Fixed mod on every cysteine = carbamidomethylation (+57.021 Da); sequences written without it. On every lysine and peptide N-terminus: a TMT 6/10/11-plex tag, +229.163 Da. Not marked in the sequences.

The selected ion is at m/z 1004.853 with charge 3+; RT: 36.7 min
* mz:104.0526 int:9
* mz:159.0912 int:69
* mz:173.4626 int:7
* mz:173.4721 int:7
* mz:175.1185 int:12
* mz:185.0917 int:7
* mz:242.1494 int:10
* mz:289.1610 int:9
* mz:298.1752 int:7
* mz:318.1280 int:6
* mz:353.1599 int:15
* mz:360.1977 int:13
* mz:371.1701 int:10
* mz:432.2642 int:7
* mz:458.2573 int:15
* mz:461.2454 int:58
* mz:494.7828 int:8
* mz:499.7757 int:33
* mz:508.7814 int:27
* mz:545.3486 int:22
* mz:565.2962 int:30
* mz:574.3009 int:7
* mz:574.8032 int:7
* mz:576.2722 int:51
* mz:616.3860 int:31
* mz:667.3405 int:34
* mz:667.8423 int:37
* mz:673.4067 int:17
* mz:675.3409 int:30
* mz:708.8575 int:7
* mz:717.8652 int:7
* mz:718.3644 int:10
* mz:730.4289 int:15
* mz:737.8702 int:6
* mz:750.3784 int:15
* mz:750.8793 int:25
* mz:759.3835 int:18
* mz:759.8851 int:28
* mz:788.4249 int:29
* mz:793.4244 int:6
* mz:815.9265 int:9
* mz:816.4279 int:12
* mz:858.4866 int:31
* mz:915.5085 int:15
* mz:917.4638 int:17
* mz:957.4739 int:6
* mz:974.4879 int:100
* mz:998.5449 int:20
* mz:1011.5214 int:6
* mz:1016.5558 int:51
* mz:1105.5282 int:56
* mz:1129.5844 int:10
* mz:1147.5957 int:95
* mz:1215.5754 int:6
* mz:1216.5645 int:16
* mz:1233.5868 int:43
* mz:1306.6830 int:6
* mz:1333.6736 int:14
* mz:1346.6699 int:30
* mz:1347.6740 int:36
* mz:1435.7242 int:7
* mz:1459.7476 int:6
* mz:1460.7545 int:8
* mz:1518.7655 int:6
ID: TTIAGGQGTMW(+15.99)TTLLQMGELVDTANR picked at isotope +2
Assignment confidence: good, 90%
Close rivals: none close
Calculated mass: 3009.5102 Da; Explained intensity: 68%; Bonds covered: 22 of 25; From protein: DUF2433 domain-containing protein (CTHT_0043510, G0S8V0); Protein's organism: Chaetomium thermophilum; Neutral mass: 3011.537 Da (M+2 peak)
Marked peaks: 974.49: y9, 1147.60: b10, 159.09: immonium W, 461.25: y4, 1105.53: y10, 576.27: y5, 1016.56: b9, 1233.59: y11, 1347.67: y12+i, 616.39: b4, 858.49: b7, 1346.67: y12, 675.34: y6, 788.42: y7, 545.35: b3, 998.54: b9-H2O, 917.46: y8, 673.41: b5, 1216.56: y11-NH3, 730.43: b6, 915.51: b8, 360.20: y3, 175.12: y1, 242.15: internal LQ, 1129.58: b10-H2O, 289.16: y2, 104.05: immonium M, 1460.75: y13+i, 432.26: b2, 1459.75: y13, 1215.58: y11-H2O

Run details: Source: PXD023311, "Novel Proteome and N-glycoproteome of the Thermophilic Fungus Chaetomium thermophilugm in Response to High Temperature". organism=Thermochaetoides thermophila. Conditions of this sample: strain: CGMCC 3.17990; material: mycelium; medium: CCM medium; time: 3 days growth; temperature: 30, 50 and 55 °C mixed in one TMT set; fraction: 2. The peptides come from proteins digested with trypsin. The instrument in this experiment was Q Exactive Plus; ions were fragmented by HCD.